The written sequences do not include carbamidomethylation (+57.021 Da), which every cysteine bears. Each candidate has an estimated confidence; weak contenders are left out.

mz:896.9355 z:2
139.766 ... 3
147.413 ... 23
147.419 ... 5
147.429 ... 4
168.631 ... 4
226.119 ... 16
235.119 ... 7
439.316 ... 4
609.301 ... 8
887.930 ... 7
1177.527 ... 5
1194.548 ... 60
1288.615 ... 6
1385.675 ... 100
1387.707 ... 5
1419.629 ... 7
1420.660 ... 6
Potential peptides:
1) EIGSVIYHGWENFNK - 0.60
Measured neutral mass: 1791.856 Da
Peak annotations:
887.930  p-H2O²⁺
1177.527  y9-NH3
1194.548  y9
1385.675  b12

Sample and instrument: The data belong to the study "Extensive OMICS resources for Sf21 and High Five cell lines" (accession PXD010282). Organisms in this study: Spodoptera frugiperda and Trichoplusia ni. Conditions of this sample: strain: High Five; material: cells; extract: tryptic peptides, high pH reversed-phase prefractionated; method: MaxQuant Andromeda peak list, HCD FTMS. The proteins underwent trypsin digestion. Peaks come from MaxQuant's processed lists, in which most multiply charged fragments are given as 1+.